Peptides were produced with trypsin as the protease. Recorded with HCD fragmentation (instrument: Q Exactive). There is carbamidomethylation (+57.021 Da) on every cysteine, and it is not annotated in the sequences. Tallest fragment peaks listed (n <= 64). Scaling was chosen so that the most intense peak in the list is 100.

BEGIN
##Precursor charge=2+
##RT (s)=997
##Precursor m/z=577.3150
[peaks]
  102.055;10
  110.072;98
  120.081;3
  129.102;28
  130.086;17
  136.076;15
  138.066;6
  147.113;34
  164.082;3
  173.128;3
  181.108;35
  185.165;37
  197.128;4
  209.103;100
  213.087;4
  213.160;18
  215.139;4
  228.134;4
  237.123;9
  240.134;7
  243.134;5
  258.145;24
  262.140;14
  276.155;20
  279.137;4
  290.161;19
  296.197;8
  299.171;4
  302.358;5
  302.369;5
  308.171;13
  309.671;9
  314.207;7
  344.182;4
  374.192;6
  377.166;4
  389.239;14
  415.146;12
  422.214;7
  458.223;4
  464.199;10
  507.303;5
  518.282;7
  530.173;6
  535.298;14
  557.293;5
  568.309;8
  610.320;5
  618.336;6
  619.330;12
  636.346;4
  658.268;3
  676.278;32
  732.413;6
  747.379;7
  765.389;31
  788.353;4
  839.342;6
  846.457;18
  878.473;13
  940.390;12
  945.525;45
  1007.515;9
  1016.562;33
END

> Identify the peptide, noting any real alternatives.
HAVNITEIEK
Match confidence: 0.99

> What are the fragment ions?
147.113 -> y1 | 276.155 -> y2 | 389.239 -> y3 | 518.282 -> y4 | 619.330 -> y5 | 732.413 -> y6 | 846.457 -> y7 | 945.525 -> y8 | 1016.562 -> y9 | 209.103 -> b2 | 308.171 -> b3 | 422.214 -> b4 | 535.298 -> b5 | 636.346 -> b6 | 765.389 -> b7 | 878.473 -> b8 | 1007.515 -> b9 | 129.102 -> y1-H2O | 130.086 -> y1-NH3 | 258.145 -> y2-H2O | 290.161 -> b3-H2O | 618.336 -> b6-H2O | 309.671 -> b6-H2O^2 | 747.379 -> b7-H2O | 374.192 -> b7-H2O^2 | 181.108 -> a2 | 507.303 -> a5 | 568.309 -> parent-H2O^2 | 197.128 -> internal IT-H2O | 215.139 -> internal IT | 228.134 -> internal NI | 243.134 -> internal EI | 344.182 -> internal ITE | 458.223 -> internal NITE | 102.055 -> imm E | 110.072 -> imm H

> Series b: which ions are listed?
b2, b3, b4, b5, b6, b7, b8 and b9.

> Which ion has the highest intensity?
You are looking at b2 at m/z 209.103, which corresponds to the first 2 residues (HA), charge 1+.